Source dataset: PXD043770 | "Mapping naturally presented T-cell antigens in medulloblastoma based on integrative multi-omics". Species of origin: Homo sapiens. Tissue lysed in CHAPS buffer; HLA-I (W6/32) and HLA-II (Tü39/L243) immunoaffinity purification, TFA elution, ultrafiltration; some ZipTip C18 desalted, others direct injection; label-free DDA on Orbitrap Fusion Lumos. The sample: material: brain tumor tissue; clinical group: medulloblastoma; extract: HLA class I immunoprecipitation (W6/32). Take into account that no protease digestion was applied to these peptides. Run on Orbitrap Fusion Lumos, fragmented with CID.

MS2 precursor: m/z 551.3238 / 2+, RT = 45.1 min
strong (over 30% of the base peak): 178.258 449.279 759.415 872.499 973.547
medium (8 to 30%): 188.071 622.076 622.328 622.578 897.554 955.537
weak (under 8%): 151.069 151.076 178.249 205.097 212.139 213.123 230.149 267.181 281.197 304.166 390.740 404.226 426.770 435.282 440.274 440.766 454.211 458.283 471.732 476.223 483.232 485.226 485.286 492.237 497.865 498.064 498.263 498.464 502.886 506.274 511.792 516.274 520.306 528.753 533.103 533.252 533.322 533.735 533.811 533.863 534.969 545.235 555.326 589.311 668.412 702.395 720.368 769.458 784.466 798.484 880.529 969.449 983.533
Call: KTIGLREVW - 0.99
Modified residues: none | Chemical formula: C51H84N14O13 | Calculated monoisotopic mass: 1100.6342 Da | Mass error: -1.1 ppm | Explained intensity: 50% | Cleavages seen: 7 of 8 | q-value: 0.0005 | Measured neutral mass: 1100.633 Da | Order not fixed by the main ion series: R6-E7
Explained peaks: {"973.547": "y8", "872.499": "y7", "759.415": "y6", "449.279": "b8 2+", "955.537": "y8-H2O", "897.554": "b8", "880.529": "b8-NH3", "440.766": "b8-NH3 2+", "440.274": "b8-H2O 2+", "589.311": "y4", "205.097": "y1", "798.484": "b7", "212.139": "b2-H2O", "702.395": "y5", "230.149": "b2", "390.740": "b7-H2O 2+", "213.123": "b2-NH3", "304.166": "y2"}